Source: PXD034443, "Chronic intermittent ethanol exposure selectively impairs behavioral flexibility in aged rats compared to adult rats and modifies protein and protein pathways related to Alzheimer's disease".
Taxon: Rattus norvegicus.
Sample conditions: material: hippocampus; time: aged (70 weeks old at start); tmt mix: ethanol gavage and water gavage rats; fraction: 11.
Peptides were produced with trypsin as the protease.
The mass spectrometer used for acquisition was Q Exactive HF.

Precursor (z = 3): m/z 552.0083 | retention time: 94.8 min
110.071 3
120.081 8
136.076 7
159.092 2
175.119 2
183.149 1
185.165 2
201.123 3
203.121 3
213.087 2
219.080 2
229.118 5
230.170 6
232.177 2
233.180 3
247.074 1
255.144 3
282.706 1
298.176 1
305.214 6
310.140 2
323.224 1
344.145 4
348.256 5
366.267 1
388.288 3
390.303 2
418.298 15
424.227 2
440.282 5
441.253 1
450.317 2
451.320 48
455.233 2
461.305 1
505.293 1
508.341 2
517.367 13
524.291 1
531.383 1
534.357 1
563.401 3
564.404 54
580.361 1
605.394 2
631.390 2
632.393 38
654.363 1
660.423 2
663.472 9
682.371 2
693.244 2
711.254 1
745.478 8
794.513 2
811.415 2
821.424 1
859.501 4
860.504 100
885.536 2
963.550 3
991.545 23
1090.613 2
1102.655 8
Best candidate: (+304.21)-LVDLDMVLK(+304.21), probability 99%
Mods: a TMTpro tag on the N-terminus and a TMTpro tag on K9
Bonds covered: 8 of 8
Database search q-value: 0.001
From protein: Aldehyde dehydrogenase, mitochondrial (Aldh2, P11884)
Residues: 138-146
Species: Rattus norvegicus
Neutral mass: 1653.003 Da
Residues whose order the peaks leave open: none
Fragment annotation: [(201.123, "int(DL-CO)"), (219.080, "int(DM-CO)"), (229.118, "int(DL)"), (247.074, "int(DM)"), (282.706, "y2++"), (305.214, "tag ion"), (344.145, "int(DLD)"), (390.303, "a1"), (418.298, "b1"), (451.320, "y1"), (517.367, "b2"), (564.404, "y2"), (632.393, "b3"), (663.472, "y3"), (745.478, "b4"), (794.513, "y4"), (860.504, "b5"), (963.550, "a6"), (991.545, "b6"), (1090.613, "b7")]